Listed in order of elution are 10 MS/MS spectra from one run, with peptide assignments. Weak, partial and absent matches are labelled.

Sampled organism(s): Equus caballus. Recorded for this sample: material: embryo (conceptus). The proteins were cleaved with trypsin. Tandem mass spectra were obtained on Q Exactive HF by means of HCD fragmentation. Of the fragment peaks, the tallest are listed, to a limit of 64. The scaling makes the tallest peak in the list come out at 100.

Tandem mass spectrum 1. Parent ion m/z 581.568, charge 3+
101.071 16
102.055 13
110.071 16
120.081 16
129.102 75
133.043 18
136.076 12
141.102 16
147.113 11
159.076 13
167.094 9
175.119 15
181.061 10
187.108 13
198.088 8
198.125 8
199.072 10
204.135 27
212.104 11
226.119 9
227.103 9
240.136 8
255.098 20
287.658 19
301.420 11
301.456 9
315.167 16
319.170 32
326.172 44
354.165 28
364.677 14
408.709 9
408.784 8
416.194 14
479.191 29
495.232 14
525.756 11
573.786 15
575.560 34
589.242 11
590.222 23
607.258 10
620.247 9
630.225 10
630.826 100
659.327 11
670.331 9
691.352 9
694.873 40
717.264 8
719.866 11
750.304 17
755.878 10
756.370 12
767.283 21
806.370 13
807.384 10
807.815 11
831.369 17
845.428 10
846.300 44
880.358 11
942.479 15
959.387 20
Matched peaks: [(101.071, "a1"), (102.055, "imm(E)"), (129.102, "y1-H2O"), (133.043, "imm(C(cam))"), (147.113, "y1"), (479.191, "y3"), (575.560, "p-H2O+++"), (589.242, "y4-H2O"), (590.222, "y4-NH3"), (607.258, "y4"), (630.225, "b5-NH3"), (717.264, "b6-NH3"), (750.304, "y11++"), (767.283, "y5"), (807.815, "y12++"), (846.300, "b7-NH3"), (880.358, "y6"), (959.387, "b8-NH3")]
Match: QDSC[Carbamidomethyl]RSELC[Carbamidomethyl]QC[Carbamidomethyl]D[Carbamidomethyl]K
How sure: 60%
Other contenders: QDSC[Carbamidomethyl]RSELC[Carbamidomethyl]QC[Carbamidomethyl]DK[Carbamidomethyl] (prob. 15%)
The fragments leave the site open.
Measured neutral mass: 1741.682 Da

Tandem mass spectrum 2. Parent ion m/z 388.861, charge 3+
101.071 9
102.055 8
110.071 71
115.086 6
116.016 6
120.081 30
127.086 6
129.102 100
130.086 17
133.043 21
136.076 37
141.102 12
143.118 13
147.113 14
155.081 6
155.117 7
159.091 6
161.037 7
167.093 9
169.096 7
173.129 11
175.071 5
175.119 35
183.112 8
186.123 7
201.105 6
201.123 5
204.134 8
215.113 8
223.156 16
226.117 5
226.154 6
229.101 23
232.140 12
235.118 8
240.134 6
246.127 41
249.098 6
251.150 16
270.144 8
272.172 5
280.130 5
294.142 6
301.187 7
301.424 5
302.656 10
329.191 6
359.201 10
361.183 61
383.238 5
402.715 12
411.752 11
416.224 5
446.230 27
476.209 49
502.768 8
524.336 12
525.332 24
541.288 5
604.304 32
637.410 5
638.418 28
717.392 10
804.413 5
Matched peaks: [(133.043, "a1"), (175.119, "y1"), (246.127, "a2"), (294.142, "y4-NH3++"), (302.656, "y4++"), (359.201, "y5++"), (361.183, "y2"), (402.715, "y6++"), (446.230, "y7++"), (476.209, "y3"), (502.768, "y8++"), (604.304, "y4"), (717.392, "y5"), (804.413, "y6")]
Match: C[Carbamidomethyl]LSSLKDE[Carbamidomethyl]R
How sure: 65%
Measured neutral mass: 1163.561 Da

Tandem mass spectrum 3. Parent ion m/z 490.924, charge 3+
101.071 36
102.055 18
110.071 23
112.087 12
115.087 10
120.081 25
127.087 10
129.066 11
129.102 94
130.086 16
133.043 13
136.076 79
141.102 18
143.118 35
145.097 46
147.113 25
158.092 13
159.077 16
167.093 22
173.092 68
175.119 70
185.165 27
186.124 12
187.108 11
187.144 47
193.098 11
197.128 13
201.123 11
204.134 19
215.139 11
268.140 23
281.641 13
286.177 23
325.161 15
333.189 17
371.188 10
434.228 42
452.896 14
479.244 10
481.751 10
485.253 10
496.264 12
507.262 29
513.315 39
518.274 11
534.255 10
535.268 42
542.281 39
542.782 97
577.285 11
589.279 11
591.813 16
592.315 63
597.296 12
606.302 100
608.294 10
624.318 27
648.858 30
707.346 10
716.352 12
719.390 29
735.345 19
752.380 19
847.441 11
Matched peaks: [(101.071, "imm(Q)"), (112.087, "imm(R-NH3)"), (133.043, "imm(C(cam))"), (158.092, "a1"), (175.119, "y1"), (268.140, "y4++"), (286.177, "IAT internal"), (325.161, "b2-NH3"), (479.244, "b4-NH3"), (485.253, "p-NH3+++"), (496.264, "b4"), (535.268, "y4"), (589.279, "y5-NH3"), (606.302, "y5"), (624.318, "b5"), (719.390, "y6"), (735.345, "b6-NH3"), (752.380, "b6"), (847.441, "y7")]
Match: [Carbamidomethyl]-QRPGQQIATC[Carbamidomethyl]VR
How sure: 65%
Measured neutral mass: 1469.750 Da

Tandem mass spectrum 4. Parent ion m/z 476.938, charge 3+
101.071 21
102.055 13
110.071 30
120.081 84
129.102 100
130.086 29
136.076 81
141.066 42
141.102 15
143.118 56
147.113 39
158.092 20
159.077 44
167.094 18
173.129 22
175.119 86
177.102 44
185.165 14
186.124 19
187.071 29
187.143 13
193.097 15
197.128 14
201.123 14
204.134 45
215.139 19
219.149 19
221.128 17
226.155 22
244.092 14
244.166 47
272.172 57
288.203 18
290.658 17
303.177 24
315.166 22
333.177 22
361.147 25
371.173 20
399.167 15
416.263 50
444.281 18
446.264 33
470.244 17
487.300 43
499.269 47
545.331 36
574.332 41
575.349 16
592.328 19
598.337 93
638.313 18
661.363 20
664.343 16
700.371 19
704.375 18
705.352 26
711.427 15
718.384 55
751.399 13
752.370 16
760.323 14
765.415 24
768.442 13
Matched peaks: -
Match: unassigned
Measured neutral mass: 1427.792 Da

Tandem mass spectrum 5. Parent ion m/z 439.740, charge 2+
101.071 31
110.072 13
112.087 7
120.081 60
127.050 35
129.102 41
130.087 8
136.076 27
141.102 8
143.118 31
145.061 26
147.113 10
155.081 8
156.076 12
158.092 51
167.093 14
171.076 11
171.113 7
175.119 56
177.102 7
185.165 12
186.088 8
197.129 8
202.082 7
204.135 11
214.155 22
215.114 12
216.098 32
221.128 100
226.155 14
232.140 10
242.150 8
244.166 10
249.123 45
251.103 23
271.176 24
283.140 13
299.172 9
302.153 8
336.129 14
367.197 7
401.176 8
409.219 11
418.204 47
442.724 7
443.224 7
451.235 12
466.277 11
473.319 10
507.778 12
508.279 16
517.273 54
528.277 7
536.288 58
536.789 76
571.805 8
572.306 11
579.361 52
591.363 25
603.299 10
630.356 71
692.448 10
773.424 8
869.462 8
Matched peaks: [(112.087, "imm(R-NH3)"), (120.081, "imm(F)"), (158.092, "y1-NH3"), (175.119, "y1"), (221.128, "a2"), (249.123, "b2"), (401.176, "y3-NH3"), (418.204, "y3"), (517.273, "y4"), (630.356, "y5")]
Match: TFLVGE[Carbamidomethyl]R
How sure: 60%
Measured neutral mass: 877.465 Da

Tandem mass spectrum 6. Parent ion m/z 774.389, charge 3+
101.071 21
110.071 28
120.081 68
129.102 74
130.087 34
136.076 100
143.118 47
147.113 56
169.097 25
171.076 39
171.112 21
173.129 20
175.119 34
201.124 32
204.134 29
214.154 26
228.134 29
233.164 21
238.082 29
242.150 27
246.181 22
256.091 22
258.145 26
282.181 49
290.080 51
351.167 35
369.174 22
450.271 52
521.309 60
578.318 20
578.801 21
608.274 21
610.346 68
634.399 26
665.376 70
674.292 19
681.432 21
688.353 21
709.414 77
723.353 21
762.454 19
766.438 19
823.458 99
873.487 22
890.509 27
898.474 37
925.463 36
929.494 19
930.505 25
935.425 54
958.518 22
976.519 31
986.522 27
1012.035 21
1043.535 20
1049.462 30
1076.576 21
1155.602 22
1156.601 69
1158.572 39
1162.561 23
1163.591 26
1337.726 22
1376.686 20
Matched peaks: [(101.071, "imm(Q)"), (120.081, "imm(F)"), (129.102, "y1-H2O"), (130.087, "y1-NH3"), (136.076, "imm(Y)"), (147.113, "y1"), (242.150, "IAG internal"), (246.181, "y2"), (450.271, "y4"), (521.309, "y5"), (610.346, "b4"), (634.399, "y6"), (709.414, "b5"), (762.454, "y7"), (823.458, "b6"), (873.487, "y8-NH3"), (890.509, "y8"), (986.522, "b7"), (1043.535, "b8"), (1076.576, "y10"), (1158.572, "b9")]
Match: [Carbamidomethyl]-RPWLVNYGDSGEQQIAGFVK
How sure: 65%
Measured neutral mass: 2320.145 Da

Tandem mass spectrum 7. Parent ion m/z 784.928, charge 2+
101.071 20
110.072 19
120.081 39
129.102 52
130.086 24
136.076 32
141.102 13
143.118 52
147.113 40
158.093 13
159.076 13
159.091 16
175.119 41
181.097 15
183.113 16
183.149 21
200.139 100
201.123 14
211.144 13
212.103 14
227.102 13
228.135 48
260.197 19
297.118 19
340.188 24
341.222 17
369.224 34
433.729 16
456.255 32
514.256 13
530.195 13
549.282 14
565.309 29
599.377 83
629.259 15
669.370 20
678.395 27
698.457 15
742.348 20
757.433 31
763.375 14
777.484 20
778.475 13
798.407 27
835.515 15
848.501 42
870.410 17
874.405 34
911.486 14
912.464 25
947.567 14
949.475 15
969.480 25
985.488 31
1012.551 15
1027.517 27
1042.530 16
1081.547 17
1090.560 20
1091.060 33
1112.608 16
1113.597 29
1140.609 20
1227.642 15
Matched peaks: [(110.072, "imm(H)"), (129.102, "y1-H2O"), (130.086, "y1-NH3"), (136.076, "imm(Y)"), (147.113, "y1"), (200.139, "a2"), (228.135, "b2"), (260.197, "y2"), (340.188, "PEL internal"), (341.222, "b3"), (599.377, "y5"), (835.515, "y7"), (870.410, "b7"), (969.480, "b8"), (1112.608, "y9"), (1227.642, "y10")]
Match: NLLDNYHVPELIK isolated at M+1
How sure: 99%
Cleavages seen: 8 of 12
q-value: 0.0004
Species: Equus caballus
Measured neutral mass: 1567.841 Da (M+1 peak)
Order not shown by the fragments: N1-L2, N5-Y6, P9-L11

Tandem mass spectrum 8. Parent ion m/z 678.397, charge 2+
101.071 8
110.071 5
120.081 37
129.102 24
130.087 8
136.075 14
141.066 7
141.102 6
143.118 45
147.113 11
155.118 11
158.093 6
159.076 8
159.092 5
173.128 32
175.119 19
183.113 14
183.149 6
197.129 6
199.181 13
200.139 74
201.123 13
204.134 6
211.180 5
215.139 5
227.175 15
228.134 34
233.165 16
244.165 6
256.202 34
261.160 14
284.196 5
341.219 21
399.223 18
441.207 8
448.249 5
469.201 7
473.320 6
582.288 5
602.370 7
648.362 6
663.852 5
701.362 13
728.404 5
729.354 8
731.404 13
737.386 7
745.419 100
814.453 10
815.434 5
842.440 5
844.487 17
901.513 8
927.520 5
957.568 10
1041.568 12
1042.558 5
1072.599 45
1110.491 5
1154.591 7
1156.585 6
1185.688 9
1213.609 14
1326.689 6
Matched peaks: [(143.118, "a1"), (158.093, "y1-NH3"), (175.119, "y1"), (256.202, "a2"), (284.196, "b2"), (399.223, "b3"), (473.320, "y4"), (731.404, "y6"), (844.487, "y7"), (957.568, "y8"), (1072.599, "y9"), (1185.688, "y10")]
Match: [Carbamidomethyl]-LIDLLEEGLKR
How sure: 80%
Measured neutral mass: 1354.779 Da

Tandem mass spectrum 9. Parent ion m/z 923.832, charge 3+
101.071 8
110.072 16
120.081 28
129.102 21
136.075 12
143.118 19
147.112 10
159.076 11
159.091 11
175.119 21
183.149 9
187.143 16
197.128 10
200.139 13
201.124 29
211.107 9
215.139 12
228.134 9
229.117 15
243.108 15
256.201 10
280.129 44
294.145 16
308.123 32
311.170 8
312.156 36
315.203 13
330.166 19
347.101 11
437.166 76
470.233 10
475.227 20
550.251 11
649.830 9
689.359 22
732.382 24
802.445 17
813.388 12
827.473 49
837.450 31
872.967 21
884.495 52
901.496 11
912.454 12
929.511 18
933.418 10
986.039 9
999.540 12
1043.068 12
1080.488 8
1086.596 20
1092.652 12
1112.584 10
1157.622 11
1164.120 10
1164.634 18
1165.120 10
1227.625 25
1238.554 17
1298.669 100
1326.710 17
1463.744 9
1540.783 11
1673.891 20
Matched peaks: [(101.071, "imm(Q)"), (110.072, "imm(H)"), (175.119, "y1"), (201.124, "a2"), (211.107, "b2-H2O"), (229.117, "b2"), (312.156, "b3-H2O"), (330.166, "b3"), (470.233, "INQN internal"), (732.382, "y12++"), (827.473, "y7"), (837.450, "y14++"), (872.967, "y15++"), (929.511, "y16++"), (986.039, "y17++"), (1043.068, "y18++"), (1112.584, "y9"), (1164.120, "y20++"), (1227.625, "y10"), (1326.710, "y11"), (1463.744, "y12"), (1673.891, "y14")]
Match: EVTINQNLLAPLHVDID[Carbamidomethyl]PSIQQVR
How sure: 60%
Other contenders: EVTINQNLLAPLHVD[Carbamidomethyl]IDPSIQQVR (prob. 5%)
The fragments leave the site open.
Measured neutral mass: 2768.474 Da

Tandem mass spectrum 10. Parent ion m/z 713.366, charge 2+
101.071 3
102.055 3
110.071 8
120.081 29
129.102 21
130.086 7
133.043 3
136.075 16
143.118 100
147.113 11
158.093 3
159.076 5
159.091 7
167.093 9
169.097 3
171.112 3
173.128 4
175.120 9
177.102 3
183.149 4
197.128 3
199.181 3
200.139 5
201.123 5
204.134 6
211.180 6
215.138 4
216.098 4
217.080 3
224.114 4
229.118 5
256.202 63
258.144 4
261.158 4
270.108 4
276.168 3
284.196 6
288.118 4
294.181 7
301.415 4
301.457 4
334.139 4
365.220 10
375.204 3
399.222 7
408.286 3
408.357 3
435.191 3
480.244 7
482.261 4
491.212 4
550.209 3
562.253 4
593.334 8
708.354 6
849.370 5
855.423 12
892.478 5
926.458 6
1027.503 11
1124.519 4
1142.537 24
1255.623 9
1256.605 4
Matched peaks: [(120.081, "imm(F)"), (129.102, "y1-H2O"), (130.086, "y1-NH3"), (143.118, "a1"), (147.113, "y1"), (171.112, "b1"), (201.123, "LD-CO internal"), (217.080, "DT internal"), (229.118, "LD internal"), (256.202, "a2"), (270.108, "DTA-H2O internal"), (276.168, "y2-H2O"), (284.196, "b2"), (288.118, "DTA internal"), (294.181, "y2"), (334.139, "AFD internal"), (365.220, "y3"), (399.222, "b3"), (480.244, "y4"), (482.261, "b4-H2O"), (491.212, "FDLD internal"), (593.334, "y5"), (708.354, "y6"), (855.423, "y7"), (926.458, "y8"), (1027.503, "y9"), (1124.519, "y10-H2O"), (1142.537, "y10"), (1255.623, "y11")]
Match: [Carbamidomethyl]-LLDTAFDLDAFK
How sure: 85%
Cleavages seen: 11 of 11
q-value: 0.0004
Species: Equus caballus
Measured neutral mass: 1424.717 Da
Order not shown by the fragments: none